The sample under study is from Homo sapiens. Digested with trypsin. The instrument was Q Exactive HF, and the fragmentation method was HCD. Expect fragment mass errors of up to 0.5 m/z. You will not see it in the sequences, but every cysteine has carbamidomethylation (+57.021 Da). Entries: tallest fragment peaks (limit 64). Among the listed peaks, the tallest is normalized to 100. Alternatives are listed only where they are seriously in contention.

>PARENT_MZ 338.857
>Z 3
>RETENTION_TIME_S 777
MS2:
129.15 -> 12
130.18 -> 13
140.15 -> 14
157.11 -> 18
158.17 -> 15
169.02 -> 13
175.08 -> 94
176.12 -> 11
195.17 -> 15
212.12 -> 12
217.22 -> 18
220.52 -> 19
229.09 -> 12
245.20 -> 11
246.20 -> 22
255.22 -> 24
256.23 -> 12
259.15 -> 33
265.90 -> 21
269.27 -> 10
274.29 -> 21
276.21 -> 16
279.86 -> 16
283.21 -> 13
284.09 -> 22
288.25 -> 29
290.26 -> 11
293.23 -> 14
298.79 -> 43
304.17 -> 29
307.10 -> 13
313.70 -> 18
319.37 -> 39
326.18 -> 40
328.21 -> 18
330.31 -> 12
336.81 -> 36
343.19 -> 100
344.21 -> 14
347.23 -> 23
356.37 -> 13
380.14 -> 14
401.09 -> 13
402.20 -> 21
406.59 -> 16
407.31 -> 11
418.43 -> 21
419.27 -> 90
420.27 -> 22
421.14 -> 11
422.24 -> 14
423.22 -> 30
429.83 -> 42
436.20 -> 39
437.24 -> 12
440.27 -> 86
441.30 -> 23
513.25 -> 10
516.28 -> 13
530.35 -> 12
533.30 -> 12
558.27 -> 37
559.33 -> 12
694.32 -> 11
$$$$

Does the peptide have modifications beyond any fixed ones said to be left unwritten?
No modifications to list.

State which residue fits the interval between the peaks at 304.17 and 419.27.
The gap amounts to 115.10; the matching residue is aspartate (D) at residue mass 115.03.

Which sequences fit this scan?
{"RFDRPPAR": "99%"}

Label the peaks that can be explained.
y1 (175.08), y2 (246.20), y3 (343.19), y4 (440.27), y5(2+) (298.79), y6(2+) (356.37), y7(2+) (429.83), b2 (304.17), b3 (419.27), b4(2+) (288.25), b5(2+) (336.81), y1-H2O (157.11), y2-NH3 (229.09), y3-NH3 (326.18), b3-NH3 (402.20), a1 (129.15), a2 (276.21), b3+i (420.27), y4+i (441.30)

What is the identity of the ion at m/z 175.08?
m/z: 175.08 | Ion: y1 | Description: the last residue (R), charge 1+

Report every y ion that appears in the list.
y1, y2, y3, y4, y5, y6 and y7.

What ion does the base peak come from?
For m/z 343.19, the assignment is y3: the last 3 residues (PAR), charge 1+.